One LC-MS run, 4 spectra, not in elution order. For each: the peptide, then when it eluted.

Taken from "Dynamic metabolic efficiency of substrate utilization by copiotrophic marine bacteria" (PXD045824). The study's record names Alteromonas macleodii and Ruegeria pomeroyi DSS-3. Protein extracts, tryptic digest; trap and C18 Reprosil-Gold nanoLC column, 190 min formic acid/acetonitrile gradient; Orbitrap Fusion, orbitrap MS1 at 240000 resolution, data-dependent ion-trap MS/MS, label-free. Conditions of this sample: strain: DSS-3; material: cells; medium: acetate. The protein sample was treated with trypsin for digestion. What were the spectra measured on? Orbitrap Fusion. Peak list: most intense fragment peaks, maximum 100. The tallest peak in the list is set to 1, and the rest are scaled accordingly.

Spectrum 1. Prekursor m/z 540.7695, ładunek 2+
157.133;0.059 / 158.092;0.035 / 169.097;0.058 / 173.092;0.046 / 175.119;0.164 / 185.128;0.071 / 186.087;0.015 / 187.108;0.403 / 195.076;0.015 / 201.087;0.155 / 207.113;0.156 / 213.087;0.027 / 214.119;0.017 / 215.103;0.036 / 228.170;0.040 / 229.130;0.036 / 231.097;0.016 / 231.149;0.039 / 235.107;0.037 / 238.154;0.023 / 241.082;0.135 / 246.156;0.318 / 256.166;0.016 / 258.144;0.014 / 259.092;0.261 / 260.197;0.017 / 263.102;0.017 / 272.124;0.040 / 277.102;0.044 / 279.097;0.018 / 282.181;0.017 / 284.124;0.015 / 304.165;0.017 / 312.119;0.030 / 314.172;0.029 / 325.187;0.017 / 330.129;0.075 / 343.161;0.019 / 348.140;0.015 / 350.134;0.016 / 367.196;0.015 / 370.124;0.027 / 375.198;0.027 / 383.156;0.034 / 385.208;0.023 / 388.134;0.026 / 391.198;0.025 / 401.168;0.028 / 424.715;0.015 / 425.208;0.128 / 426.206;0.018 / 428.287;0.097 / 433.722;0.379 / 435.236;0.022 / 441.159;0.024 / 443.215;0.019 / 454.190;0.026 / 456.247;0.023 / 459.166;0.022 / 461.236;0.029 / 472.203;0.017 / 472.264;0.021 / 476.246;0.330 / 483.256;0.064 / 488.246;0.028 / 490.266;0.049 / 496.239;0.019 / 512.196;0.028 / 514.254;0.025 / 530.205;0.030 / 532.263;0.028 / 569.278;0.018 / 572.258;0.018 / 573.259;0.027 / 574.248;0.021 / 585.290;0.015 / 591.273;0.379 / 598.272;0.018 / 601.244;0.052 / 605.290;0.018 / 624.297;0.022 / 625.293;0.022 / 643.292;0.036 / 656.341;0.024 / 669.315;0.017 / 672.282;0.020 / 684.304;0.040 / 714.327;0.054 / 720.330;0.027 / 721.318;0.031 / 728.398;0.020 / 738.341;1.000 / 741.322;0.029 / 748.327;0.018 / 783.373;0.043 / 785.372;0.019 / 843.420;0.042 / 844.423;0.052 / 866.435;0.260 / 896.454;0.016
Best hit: DVKFN(deam)TEAR - 99%
Labelled peaks: y6 = 738.34 | a2 = 187.11 | y7^2 = 433.72 | y5 = 591.27 | y4 = 476.25 | y2 = 246.16 | y7 = 866.44 | y1 = 175.12 | EA internal = 201.09 | y7-NH3^2 = 425.21 | y8^2 = 483.26 | b4 = 490.27 | EA-CO internal = 173.09 | VK internal = 228.17 | FN(deam)-CO internal = 235.11 | y2-NH3 = 229.13 | b2 = 215.10 | y1-NH3 = 158.09 | y6-NH3 = 721.32 | y5-H2O = 573.26 | y6-H2O = 720.33 | y3 = 375.20 | TE-H2O internal = 213.09 | KFN(deam) internal = 391.20 | y5-NH3 = 574.25 | b5 = 605.29 | FN(deam) internal = 263.10 | b3-H2O = 325.19 | TE internal = 231.10 | y7-H2O^2 = 424.72
Retention time: 46.3 min

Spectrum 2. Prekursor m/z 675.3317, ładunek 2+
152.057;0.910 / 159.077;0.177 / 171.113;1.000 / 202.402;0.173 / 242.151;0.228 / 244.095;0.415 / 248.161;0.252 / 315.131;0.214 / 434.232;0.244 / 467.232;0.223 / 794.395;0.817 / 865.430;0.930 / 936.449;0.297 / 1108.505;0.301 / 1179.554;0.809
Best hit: AVAGDAAGTTTGETK - 99%
Labelled peaks: b2 = 171.11 | y9 = 865.43 | y8 = 794.40 | y13 = 1179.55 | AGD internal = 244.10 | y12 = 1108.51 | y10 = 936.45 | y2 = 248.16 | y4 = 434.23 | b3 = 242.15 | b6-H2O = 467.23 | AGDA internal = 315.13 | GT internal = 159.08
Retention time: 33.5 min

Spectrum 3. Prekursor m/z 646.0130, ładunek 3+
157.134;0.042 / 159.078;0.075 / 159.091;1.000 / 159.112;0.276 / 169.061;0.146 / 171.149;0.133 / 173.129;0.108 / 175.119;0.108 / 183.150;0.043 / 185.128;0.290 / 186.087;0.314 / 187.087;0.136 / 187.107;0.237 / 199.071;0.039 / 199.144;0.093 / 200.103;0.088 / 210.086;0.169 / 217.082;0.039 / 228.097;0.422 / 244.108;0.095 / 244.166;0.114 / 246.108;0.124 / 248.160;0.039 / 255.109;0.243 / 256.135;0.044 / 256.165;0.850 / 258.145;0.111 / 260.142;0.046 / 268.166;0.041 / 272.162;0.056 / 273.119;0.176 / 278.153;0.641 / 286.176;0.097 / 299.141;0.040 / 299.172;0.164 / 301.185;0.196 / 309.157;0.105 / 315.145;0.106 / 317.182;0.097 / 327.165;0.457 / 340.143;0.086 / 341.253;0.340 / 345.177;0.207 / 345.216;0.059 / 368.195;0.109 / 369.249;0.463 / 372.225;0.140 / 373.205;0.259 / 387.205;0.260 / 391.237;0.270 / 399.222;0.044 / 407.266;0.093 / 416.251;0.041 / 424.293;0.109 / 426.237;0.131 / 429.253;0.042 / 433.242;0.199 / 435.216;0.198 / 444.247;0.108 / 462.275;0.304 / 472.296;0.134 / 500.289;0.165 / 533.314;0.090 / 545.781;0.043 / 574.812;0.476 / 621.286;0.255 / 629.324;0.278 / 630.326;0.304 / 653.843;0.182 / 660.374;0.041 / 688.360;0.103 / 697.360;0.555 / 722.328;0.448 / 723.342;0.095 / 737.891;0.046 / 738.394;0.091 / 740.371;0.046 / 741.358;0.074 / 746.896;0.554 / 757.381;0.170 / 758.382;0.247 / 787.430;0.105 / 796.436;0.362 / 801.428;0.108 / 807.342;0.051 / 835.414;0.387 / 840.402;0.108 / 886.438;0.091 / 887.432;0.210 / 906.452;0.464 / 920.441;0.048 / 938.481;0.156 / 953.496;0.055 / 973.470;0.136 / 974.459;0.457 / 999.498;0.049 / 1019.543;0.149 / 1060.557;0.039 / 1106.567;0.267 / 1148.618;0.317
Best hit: ASSVVVSGTPIHRPN(deam)GQTK - 90%
Labelled peaks: y13^2 = 697.36 | y14^2 = 746.90 | y10^2 = 574.81 | b4-H2O = 327.17 | b3-H2O = 228.10 | y15^2 = 796.44 | y10 = 1148.62 | SSVV internal = 373.21 | b4 = 345.18 | y4 = 433.24 | y12^2 = 653.84 | y8 = 938.48 | b5-H2O = 426.24 | b3 = 246.11 | y7 = 801.43 | b5 = 444.25 | y15-H2O^2 = 787.43 | y13-H2O^2 = 688.36 | a4 = 317.18 | SVV internal = 286.18 | y14-NH3^2 = 738.39 | b2 = 159.08 | y14-H2O^2 = 737.89 | SVV-H2O internal = 268.17 | a5 = 416.25 | y2 = 248.16
Retention time: 50.2 min

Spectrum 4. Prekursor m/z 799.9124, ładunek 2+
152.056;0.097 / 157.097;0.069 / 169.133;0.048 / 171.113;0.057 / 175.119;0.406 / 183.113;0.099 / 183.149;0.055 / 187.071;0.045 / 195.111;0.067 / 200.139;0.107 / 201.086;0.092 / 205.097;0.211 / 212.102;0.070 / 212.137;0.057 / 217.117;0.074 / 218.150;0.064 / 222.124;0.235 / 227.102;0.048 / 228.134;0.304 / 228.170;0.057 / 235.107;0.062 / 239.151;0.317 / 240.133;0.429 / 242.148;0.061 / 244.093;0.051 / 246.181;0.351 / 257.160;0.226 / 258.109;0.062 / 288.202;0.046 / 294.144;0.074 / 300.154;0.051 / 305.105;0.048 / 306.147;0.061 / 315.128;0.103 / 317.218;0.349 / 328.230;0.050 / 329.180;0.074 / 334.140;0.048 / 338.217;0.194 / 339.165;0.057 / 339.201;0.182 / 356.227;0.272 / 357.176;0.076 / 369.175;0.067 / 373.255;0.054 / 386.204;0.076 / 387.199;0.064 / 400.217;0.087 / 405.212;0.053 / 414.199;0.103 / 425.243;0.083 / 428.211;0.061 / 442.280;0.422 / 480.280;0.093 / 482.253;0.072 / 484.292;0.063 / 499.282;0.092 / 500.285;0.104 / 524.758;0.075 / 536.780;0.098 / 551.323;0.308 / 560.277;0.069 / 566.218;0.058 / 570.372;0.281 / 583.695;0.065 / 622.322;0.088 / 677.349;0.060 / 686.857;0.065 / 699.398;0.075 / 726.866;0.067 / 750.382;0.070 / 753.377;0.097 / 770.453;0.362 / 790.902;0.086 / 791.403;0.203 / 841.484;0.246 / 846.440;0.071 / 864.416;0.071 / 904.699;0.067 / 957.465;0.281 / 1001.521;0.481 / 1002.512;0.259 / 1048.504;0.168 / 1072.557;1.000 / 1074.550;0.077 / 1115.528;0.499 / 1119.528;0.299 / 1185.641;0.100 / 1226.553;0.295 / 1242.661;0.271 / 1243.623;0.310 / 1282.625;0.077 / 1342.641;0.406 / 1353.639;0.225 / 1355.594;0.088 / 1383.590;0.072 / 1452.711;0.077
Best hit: KQVQGTGFSDAYAVK - 99%
Labelled peaks: y11 = 1115.53 | b2-NH3 = 240.13 | y13 = 1342.64 | y2 = 246.18 | y3 = 317.22 | b2-H2O = 239.15 | y5 = 551.32 | QV internal = 228.13 | b11 = 1119.53 | y12-NH3 = 1226.55 | y9 = 957.47 | b3 = 356.23 | b2 = 257.16 | b13 = 1353.64 | GF internal = 205.10 | prec-NH3^2 = 791.40 | b3-H2O = 338.22 | b3-NH3 = 339.20 | b10 = 1048.50 | QV-CO internal = 200.14 | y7 = 753.38 | y4 = 480.28 | prec-H2O^2 = 790.90 | b12 = 1282.63 | b14 = 1452.71 | VQGT internal = 386.20 | b10^2 = 524.76 | b8 = 846.44 | b11^2 = 560.28 | b14^2 = 726.87 | b4 = 484.29 | FS internal = 235.11 | TGF internal = 306.15 | AV internal = 171.11 | y2-H2O = 228.17 | AYAV internal = 405.21 | a3 = 328.23 | DA internal = 187.07
Retention time: 58.8 min